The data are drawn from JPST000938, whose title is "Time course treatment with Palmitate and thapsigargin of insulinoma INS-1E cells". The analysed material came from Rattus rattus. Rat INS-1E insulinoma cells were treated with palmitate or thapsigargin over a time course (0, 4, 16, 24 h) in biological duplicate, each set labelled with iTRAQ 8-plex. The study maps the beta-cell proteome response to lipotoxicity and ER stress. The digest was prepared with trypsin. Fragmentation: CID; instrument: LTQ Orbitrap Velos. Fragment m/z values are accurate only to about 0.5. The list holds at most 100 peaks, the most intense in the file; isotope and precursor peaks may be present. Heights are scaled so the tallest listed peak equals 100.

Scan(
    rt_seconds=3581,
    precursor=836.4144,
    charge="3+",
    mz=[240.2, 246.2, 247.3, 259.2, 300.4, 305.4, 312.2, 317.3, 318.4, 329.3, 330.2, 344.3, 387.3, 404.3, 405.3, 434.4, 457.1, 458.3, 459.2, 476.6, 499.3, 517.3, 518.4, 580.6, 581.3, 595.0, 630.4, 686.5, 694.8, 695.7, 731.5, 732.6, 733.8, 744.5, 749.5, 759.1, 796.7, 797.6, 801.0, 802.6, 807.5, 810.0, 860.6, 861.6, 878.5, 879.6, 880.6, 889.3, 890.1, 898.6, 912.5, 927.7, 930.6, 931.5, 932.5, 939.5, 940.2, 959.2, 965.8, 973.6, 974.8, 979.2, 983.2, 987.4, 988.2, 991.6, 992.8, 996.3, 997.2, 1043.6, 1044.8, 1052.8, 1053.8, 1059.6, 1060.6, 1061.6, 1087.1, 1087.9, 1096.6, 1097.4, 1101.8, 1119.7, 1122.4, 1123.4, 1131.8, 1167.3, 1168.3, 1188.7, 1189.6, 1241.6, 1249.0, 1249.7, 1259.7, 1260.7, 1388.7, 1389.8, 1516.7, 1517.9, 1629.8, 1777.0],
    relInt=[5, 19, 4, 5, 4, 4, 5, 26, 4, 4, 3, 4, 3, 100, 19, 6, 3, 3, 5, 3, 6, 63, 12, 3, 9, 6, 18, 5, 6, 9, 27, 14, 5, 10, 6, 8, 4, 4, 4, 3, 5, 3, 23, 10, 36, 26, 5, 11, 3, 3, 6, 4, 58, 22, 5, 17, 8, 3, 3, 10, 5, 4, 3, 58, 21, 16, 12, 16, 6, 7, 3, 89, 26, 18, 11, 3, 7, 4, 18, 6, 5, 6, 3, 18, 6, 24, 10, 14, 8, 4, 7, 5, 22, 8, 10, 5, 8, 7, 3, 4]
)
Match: (+304.21)-EM(+15.99)YSVEEAEQLM(+15.99)TLISAAR, 99%
Modifications: an iTRAQ 8-plex tag on the N-terminus, oxidation on M2 and oxidation on M12; Calculated monoisotopic mass: 2506.2238 Da; Mass error: -1.0 ppm; Share of listed intensity explained: 75%; Cleavages seen: 17 of 18; Protein match: Protein O-GlcNAcase (Oga, Q8VIJ5); Precursor neutral mass: 2506.221 Da; Stretches of unproven order: S4-V5
Ions assigned:
246.2 → y2
317.3 → y3
404.3 → y4
517.3 → y5
259.2 → y5(2+)
630.4 → y6
731.5 → y7
878.5 → y8
991.6 → y9
1119.7 → y10
434.4 → b1
581.3 → b2
744.5 → b3
930.6 → b5
1059.6 → b6
1188.7 → b7
1259.7 → b8
1388.7 → b9
1516.7 → b10
759.1 → b10(2+)
1629.8 → b11
889.3 → b12(2+)
939.5 → b13(2+)
996.3 → b14(2+)
1052.8 → b15(2+)
1131.8 → b17(2+)
1167.3 → b18(2+)
387.3 → y4-NH3
499.3 → y5-H2O
860.6 → y8-H2O
912.5 → b5-H2O
1241.6 → b8-H2O
987.4 → b14-H2O(2+)
1043.6 → b15-H2O(2+)
1087.1 → b16-H2O(2+)
405.3 → y4 iso1
518.4 → y5 iso1
732.6 → y7 iso1
861.6 → y8-H2O iso1
879.6 → y8 iso1
931.5 → b5 iso1
992.8 → y9 iso1
1060.6 → b6 iso1
1189.6 → b7 iso1
1260.7 → b8 iso1
1389.8 → b9 iso1
1517.9 → b10 iso1